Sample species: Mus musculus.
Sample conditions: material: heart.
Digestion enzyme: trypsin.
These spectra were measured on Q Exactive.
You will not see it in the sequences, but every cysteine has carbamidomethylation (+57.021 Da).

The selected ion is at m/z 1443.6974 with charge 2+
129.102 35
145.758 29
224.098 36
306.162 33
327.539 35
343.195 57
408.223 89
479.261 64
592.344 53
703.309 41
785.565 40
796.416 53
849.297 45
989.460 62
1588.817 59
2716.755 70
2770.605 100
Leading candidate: AGLTMNDIDAFEFHEAFSGQILANFK
Probability: 0.60
Competing matches: none of these (confidence 0.40)
Precursor neutral mass: 2885.380 Da
Annotated peaks:
129.102 y1-H2O
343.195 b4
408.223 y3
479.261 y4
592.344 y5
703.309 b7